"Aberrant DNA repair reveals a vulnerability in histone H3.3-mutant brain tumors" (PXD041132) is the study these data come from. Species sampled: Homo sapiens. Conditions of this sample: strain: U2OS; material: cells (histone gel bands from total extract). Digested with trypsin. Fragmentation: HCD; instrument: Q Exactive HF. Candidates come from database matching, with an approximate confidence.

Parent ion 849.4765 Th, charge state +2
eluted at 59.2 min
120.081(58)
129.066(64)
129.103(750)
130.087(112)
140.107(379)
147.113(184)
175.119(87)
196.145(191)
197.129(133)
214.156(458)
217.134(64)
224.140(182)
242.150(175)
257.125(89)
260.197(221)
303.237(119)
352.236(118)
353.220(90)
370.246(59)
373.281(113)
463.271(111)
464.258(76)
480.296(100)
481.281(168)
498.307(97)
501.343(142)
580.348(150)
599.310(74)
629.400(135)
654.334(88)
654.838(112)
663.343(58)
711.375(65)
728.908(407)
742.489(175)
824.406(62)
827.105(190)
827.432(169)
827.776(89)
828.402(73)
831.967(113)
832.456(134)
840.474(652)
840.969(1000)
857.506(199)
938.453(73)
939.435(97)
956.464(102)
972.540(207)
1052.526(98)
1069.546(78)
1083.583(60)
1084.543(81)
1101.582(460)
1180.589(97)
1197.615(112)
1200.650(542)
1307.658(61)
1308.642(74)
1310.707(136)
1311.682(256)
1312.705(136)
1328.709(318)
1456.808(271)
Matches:
* QIKQVEDDIQQLLK (high, 99%)
Elemental formula: C74H128N20O25
Calculated mass: 1696.9359 Da
Backbone bonds with an ion: 12 of 13
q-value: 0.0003
Protein match: 26S proteasome regulatory subunit 7 (PSMC2, P35998)
Position in protein: 44-57
Taxon: Homo sapiens
Precursor neutral mass: 1696.938 Da
Annotated peaks:
120.081(58) [?]
129.066(64) [?]
129.103(750) [y1-H2O]
130.087(112) [y1-NH3]
140.107(379) [?]
147.113(184) [y1]
175.119(87) [?]
196.145(191) [?]
197.129(133) [?]
214.156(458) [a2]
217.134(64) [?]
224.140(182) [b2-H2O]
242.150(175) [b2]
257.125(89) [int. QQ]
260.197(221) [y2]
303.237(119) [?]
352.236(118) [b3-H2O]
353.220(90) [b3-NH3]
370.246(59) [b3]
373.281(113) [y3]
463.271(111) [?]
464.258(76) [?]
480.296(100) [b4-H2O]
481.281(168) [b4-NH3]
498.307(97) [b4]
501.343(142) [y4]
580.348(150) [b5-NH3]
599.310(74) [b10^2]
629.400(135) [y5]
654.334(88) [b11-H2O^2]
654.838(112) [b11-H2O^2 iso1]
663.343(58) [b11^2]
711.375(65) [b12-NH3^2]
728.908(407) [y12^2]
742.489(175) [y6]
824.406(62) [b7-NH3]
827.105(190) [?]
827.432(169) [?]
827.776(89) [?]
828.402(73) [?]
831.967(113) [?]
832.456(134) [?]
840.474(652) [parent-H2O^2]
840.969(1000) [parent-NH3^2]
857.506(199) [y7]
938.453(73) [b8-H2O]
939.435(97) [b8-NH3]
956.464(102) [b8]
972.540(207) [y8]
1052.526(98) [b9-NH3]
1069.546(78) [b9]
1083.583(60) [y9-H2O]
1084.543(81) [y9-NH3]
1101.582(460) [y9]
1180.589(97) [b10-NH3]
1197.615(112) [b10]
1200.650(542) [y10]
1307.658(61) [b11-H2O]
1308.642(74) [b11-NH3]
1310.707(136) [y11-H2O]
1311.682(256) [y11-NH3]
1312.705(136) [?]
1328.709(318) [y11]
1456.808(271) [y12]